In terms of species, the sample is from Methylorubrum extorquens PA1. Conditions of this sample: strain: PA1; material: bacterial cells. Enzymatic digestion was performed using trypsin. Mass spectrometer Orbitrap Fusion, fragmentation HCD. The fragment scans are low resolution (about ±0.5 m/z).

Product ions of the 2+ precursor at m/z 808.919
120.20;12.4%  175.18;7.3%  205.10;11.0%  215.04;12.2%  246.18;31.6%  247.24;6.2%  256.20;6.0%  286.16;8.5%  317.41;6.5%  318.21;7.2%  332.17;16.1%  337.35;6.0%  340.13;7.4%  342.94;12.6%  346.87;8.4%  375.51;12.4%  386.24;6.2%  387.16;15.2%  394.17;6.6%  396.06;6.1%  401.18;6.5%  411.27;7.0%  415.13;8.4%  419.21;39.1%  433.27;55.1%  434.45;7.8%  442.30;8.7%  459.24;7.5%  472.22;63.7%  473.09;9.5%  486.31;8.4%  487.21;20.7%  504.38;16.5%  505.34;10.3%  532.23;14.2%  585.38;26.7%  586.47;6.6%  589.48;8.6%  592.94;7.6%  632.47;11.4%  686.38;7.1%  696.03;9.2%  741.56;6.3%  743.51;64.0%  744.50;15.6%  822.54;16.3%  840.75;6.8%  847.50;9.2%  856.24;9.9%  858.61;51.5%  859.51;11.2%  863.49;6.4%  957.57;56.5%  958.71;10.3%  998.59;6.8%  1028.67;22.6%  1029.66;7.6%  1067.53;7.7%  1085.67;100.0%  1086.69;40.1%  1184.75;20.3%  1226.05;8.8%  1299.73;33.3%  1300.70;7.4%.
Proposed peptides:
1) FGIDVGAVDGTLPEAR (confident)
Modified residues: none
Chemical formula: C71H113N19O24
Calculated monoisotopic mass: 1615.8206 Da
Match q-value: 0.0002
Annotated peaks:
120.20;12.4%(?)  175.18;7.3%(y1)  205.10;11.0%(b2)  215.04;12.2%(?)  246.18;31.6%(y2)  247.24;6.2%(?)  256.20;6.0%(?)  286.16;8.5%(?)  317.41;6.5%(?)  318.21;7.2%(b3)  332.17;16.1%(?)  337.35;6.0%(?)  340.13;7.4%(?)  342.94;12.6%(?)  346.87;8.4%(?)  375.51;12.4%(?)  386.24;6.2%(?)  387.16;15.2%(?)  394.17;6.6%(?)  396.06;6.1%(?)  401.18;6.5%(?)  411.27;7.0%(?)  415.13;8.4%(b4-H2O)  419.21;39.1%(?)  433.27;55.1%(b4)  434.45;7.8%(b4 M+1)  442.30;8.7%(?)  459.24;7.5%(?)  472.22;63.7%(y4)  473.09;9.5%(y4 M+1)  486.31;8.4%(?)  487.21;20.7%(?)  504.38;16.5%(a5)  505.34;10.3%(?)  532.23;14.2%(b5)  585.38;26.7%(y5)  586.47;6.6%(y5 M+1)  589.48;8.6%(b6)  592.94;7.6%(y12^2+)  632.47;11.4%(a7)  686.38;7.1%(y6)  696.03;9.2%(?)  741.56;6.3%(b8-H2O)  743.51;64.0%(y7)  744.50;15.6%(y7 M+1)  822.54;16.3%(?)  840.75;6.8%(?)  847.50;9.2%(?)  856.24;9.9%(?)  858.61;51.5%(y8)  859.51;11.2%(y8 M+1)  863.49;6.4%(?)  957.57;56.5%(y9)  958.71;10.3%(y9 M+1)  998.59;6.8%(?)  1028.67;22.6%(y10)  1029.66;7.6%(y10 M+1)  1067.53;7.7%(y11-H2O)  1085.67;100.0%(y11)  1086.69;40.1%(y11 M+1)  1184.75;20.3%(y12)  1226.05;8.8%(?)  1299.73;33.3%(y13)  1300.70;7.4%(y13 M+1).